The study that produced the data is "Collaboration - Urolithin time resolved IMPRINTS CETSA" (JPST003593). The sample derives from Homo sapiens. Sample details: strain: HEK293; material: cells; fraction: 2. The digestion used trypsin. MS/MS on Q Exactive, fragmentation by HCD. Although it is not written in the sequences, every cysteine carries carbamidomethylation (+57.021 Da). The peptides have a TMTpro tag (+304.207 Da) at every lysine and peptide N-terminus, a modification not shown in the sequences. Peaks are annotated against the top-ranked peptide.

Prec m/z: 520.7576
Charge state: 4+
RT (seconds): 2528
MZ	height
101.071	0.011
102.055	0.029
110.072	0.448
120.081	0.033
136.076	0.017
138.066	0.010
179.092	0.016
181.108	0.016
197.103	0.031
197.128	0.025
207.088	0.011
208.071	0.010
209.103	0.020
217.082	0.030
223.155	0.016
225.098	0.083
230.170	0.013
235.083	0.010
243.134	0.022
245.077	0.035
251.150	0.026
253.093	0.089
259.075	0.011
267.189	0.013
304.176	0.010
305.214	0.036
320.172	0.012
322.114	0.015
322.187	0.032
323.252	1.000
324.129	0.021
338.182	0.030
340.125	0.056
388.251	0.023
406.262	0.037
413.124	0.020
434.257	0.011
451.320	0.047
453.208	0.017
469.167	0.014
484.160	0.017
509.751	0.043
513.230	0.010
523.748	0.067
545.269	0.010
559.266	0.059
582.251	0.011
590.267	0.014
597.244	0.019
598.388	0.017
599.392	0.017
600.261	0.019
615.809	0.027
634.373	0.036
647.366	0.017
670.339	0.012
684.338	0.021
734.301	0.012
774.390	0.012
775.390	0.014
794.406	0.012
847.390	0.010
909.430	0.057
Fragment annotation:
513.230 y4
600.261 y5
406.262 b1
634.373 b3
794.406 b4
909.430 b5
523.748 b6++
559.266 b7++
615.809 b8++
684.338 b9++
243.134 y2-H2O
582.251 y5-H2O
775.390 b11-H2O++
320.172 int HIS-H2O
322.114 int SHD-H2O
322.187 int HAL
324.129 int DHA
338.182 int HIS
340.125 int SHD
413.124 int CDH
453.208 int ISHD
469.167 int SHDE
484.160 int CDHA
102.055 Imm-E
110.072 Imm-H
305.214 intact tag
Putative peptide: TDLCDHALHISHDEL [very high, 99%]
Formula: C82[13C]7H139N23[15N]2O30S
Calculated mass: 2079.0016 Da
Bond coverage: 10 of 14
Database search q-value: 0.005
Neutral mass: 2079.001 Da